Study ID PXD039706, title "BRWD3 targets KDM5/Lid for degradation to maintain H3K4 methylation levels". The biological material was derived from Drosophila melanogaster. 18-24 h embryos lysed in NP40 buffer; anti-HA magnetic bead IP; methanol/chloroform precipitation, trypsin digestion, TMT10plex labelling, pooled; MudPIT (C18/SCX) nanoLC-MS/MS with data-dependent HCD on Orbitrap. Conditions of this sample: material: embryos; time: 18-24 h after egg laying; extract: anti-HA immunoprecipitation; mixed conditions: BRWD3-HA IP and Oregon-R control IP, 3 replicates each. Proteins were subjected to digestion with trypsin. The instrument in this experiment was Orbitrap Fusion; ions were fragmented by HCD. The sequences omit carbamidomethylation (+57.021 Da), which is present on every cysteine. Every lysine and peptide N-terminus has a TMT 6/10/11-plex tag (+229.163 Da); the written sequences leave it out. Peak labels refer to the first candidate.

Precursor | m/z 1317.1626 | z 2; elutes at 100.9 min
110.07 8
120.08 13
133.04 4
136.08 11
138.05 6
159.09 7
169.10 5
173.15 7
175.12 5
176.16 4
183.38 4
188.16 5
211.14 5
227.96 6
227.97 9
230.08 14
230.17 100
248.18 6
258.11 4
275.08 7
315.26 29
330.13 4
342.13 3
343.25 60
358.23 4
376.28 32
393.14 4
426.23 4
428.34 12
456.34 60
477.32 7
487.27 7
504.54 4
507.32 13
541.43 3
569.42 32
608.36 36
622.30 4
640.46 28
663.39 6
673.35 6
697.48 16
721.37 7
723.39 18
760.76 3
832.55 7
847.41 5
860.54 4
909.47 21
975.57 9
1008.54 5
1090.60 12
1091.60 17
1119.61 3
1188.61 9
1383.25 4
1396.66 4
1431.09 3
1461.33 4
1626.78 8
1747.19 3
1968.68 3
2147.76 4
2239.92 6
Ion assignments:
m/z 376.28: y1 +K
m/z 507.32: y2 +M
m/z 608.36: y3 +T
m/z 723.39: y4 +D
m/z 909.47: y5 +W
m/z 1008.54: y6 +V
m/z 1396.66: y9 +NCN
m/z 343.25: b1 +L
m/z 456.34: b2 +L
m/z 569.42: b3 +L
m/z 640.46: b4 +A
m/z 697.48: b5 +G
m/z 860.54: b6 +Y
m/z 975.57: b7 +D
m/z 1090.60: b8 +D
m/z 315.26: a1
m/z 428.34: a2
m/z 541.43: a3
m/z 832.55: a6
m/z 275.08: int. NC
m/z 120.08: immonium F
m/z 133.04: immonium C(cam)
m/z 136.08: immonium Y
m/z 159.09: immonium W
m/z 230.17: intact tag
Best hit: LLLAGYDDFNCNVWDTMK
ID confidence: near certain, 99%
Chemical formula: C113[13C]8H183N25[15N]2O34S2 | Calculated mass: 2632.3071 Da | Precursor error: +1.3 ppm | Cleavages seen: 15 of 17 | Neutral mass: 2632.311 Da | Stretches of unproven order: N10-N12